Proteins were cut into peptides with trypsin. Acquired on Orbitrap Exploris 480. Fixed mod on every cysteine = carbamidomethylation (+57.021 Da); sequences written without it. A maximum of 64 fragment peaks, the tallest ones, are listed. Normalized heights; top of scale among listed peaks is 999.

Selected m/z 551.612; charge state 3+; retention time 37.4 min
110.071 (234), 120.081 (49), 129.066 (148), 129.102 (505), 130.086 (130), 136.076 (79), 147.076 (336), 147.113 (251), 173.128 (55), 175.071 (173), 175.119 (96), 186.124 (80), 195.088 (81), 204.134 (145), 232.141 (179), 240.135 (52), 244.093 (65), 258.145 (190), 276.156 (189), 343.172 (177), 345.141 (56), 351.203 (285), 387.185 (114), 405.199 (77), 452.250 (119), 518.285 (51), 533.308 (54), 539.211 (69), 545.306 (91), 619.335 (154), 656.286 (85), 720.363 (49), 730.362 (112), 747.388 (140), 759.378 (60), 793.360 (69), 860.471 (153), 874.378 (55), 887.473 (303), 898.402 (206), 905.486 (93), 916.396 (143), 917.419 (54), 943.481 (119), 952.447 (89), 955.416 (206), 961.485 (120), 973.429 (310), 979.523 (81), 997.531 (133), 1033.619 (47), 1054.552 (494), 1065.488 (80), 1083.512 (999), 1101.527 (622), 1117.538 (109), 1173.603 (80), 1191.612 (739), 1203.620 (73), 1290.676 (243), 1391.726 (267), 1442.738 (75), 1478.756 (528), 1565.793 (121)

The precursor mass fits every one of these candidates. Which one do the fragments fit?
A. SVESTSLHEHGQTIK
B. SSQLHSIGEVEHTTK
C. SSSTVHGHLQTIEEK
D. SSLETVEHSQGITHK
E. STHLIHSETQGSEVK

The answer is C. b and y ions with a match: 2 for A, 4 for B, 16 for C, 4 for D and 3 for E.

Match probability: 99%
Identified fragments: 1191.612: y10 | 1478.756: y13 | 129.102: y1-H2O | 1054.552: y9 | 147.076: a2 | 1391.726: y12 | 147.113: y1 | 1290.676: y11 | 110.071: immonium H | 258.145: y2-H2O | 276.156: y2 | 175.071: b2 | 619.335: y5 | 860.471: y7 | 747.388: y6 | 997.531: y8 | 130.086: y1-NH3 | 1565.793: y14 | 387.185: y3-H2O | 730.362: y6-NH3 | 1117.538: b11-H2O | 195.088: int(HG) | 979.523: y8-H2O | 1173.603: y10-H2O | 405.199: y3 | 793.360: b8 | 244.093: b3-H2O | 345.141: b4-H2O | 518.285: y4